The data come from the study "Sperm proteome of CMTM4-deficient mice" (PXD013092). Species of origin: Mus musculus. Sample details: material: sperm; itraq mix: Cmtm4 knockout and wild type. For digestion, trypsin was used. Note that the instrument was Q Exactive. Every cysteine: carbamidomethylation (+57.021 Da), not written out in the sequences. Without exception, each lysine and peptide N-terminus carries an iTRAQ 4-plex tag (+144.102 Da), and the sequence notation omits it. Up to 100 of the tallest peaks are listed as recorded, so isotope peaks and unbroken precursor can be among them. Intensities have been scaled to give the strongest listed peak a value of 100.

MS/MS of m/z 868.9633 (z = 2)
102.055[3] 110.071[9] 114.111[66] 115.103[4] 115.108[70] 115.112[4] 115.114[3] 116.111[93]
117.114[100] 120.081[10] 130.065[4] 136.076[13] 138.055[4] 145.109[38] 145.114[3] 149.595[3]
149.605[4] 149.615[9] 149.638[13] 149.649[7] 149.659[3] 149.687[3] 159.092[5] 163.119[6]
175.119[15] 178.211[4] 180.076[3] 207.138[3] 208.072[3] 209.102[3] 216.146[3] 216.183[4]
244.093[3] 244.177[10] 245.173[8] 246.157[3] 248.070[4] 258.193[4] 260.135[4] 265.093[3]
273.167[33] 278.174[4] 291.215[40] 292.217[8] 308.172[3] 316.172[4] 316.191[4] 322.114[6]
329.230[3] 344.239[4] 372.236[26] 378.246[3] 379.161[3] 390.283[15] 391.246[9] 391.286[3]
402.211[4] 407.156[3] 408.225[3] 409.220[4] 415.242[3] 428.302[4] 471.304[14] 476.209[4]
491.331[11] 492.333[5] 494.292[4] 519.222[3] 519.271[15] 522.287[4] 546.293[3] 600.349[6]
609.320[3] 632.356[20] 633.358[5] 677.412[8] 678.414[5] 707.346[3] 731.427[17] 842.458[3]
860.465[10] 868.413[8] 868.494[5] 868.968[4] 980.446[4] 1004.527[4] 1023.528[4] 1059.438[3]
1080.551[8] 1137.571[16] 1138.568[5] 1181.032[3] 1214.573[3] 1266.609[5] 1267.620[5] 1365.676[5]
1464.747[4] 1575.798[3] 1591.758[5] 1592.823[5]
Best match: QVVEGGYEVLN[Ammonia-loss]MK (0.70); none of these (0.30)
Precursor neutral mass: 1735.912 Da
Assignments: 291.22 -> y1; 519.27 -> y3; 632.36 -> y4; 731.43 -> y5; 860.47 -> y6; 1023.53 -> y7; 1080.55 -> y8; 1137.57 -> y9; 1266.61 -> y10; 1365.68 -> y11; 1464.75 -> y12; 273.17 -> b1; 372.24 -> b2; 471.30 -> b3; 600.35 -> b4; 842.46 -> y6-18; 245.17 -> a1; 344.24 -> a2; 244.09 -> EGG internal; 407.16 -> EGGY internal; 102.06 -> immonium E; 136.08 -> immonium Y; 145.11 -> tag ion; 114.11 -> tag reporter; 115.10 -> tag reporter; 115.11 -> tag reporter; 115.11 -> tag reporter; 115.11 -> tag reporter; 116.11 -> tag reporter; 117.11 -> tag reporter; 292.22 -> y1 13C; 633.36 -> y4 13C; 1138.57 -> y9 13C; 1267.62 -> y10 13C